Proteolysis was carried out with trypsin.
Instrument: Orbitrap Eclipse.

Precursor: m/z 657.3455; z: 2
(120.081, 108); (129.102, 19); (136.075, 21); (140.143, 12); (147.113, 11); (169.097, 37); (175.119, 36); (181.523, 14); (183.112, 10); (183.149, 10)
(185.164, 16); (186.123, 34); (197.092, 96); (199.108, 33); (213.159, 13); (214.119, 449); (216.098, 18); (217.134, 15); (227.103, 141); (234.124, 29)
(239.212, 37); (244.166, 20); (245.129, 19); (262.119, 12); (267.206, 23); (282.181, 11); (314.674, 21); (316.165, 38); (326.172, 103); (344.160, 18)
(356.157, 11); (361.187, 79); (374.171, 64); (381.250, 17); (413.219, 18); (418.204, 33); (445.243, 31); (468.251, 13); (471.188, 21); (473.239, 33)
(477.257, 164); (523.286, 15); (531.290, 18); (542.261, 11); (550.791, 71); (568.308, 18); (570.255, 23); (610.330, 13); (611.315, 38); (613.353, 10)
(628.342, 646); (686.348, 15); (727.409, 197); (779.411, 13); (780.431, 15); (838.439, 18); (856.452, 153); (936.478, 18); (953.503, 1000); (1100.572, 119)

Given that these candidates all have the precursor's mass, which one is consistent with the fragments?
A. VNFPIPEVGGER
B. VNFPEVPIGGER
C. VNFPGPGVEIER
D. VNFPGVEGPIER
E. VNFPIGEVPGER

It is B, VNFPEVPIGGER.

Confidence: high
Peak annotations: {"175.119": "y1 +R", "418.204": "y4 +GGE", "531.290": "y5 +I", "628.342": "y6 +P", "314.674": "y6++", "727.409": "y7 +V", "856.452": "y8 +E", "477.257": "y9++ +P", "1100.572": "y10 +F", "550.791": "y10++", "214.119": "b2 +VN", "361.187": "b3 +F", "686.348": "b6 +PEV", "953.503": "b9 +PIG", "610.330": "y6-H2O", "611.315": "y6-NH3", "838.439": "y8-H2O", "468.251": "y9-H2O++", "197.092": "b2-NH3", "344.160": "b3-NH3", "570.255": "b5-NH3", "936.478": "b9-NH3", "186.123": "a2", "199.108": "internal-PE-CO", "217.134": "internal-FP-CO", "227.103": "internal-PE", "234.124": "internal-NF-CO", "245.129": "internal-FP", "262.119": "internal-NF", "326.172": "internal-PEV", "374.171": "internal-FPE", "473.239": "internal-FPEV", "120.081": "imm. F"}